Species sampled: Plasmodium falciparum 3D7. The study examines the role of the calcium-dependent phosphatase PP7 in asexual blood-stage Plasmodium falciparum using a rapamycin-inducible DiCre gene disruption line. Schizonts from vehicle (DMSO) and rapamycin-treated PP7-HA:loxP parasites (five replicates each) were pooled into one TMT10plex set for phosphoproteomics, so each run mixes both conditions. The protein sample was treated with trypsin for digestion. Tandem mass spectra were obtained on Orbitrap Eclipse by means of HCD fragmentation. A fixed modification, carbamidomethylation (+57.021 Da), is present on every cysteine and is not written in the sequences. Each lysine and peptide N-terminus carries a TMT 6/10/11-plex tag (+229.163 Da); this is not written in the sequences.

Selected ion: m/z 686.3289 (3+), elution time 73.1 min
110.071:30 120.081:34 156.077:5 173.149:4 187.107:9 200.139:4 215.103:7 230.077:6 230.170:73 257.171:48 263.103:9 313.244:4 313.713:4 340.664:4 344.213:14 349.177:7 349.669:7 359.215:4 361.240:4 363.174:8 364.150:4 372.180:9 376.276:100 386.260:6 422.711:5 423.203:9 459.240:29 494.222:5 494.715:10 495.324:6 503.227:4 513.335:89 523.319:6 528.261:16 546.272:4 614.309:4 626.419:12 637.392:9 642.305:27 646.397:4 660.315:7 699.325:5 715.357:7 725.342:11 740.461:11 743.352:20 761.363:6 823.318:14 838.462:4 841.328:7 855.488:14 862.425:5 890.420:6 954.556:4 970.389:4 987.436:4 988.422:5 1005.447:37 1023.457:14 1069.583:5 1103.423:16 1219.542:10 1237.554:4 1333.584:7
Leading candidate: NDS[Phospho]NTFDVDNLHK
Chance of being right: 65%
Other contenders: NDSNT[Phospho]FDVDNLHK - 30%
Taxon: Plasmodium falciparum; Observed mass: 2055.965 Da
Annotated peaks (first sequence):
imm H	110.071
imm F	120.081
int(DV-CO)	187.107
int(DV)	215.103
int(DN)	230.077
intact tag	230.170
y2^2+	257.171
int(FD)	263.103
y3^2+	313.713
b1	344.213
int(TFD)	364.150
y1	376.276
b2	459.240
y2-H2O	495.324
y2	513.335
b3-H3PO4	528.261
y3	626.419
b4-H3PO4	642.305
y4	740.461
b5-H3PO4	743.352
b5-H2O	823.318
y5-NH3	838.462
b5	841.328
y5	855.488
b6-H3PO4	890.420
y6	954.556
b6-H2O	970.389
b7-H3PO4	1005.447
y7	1069.583
b7	1103.423
b9-H3PO4	1219.542
b10-H3PO4	1333.584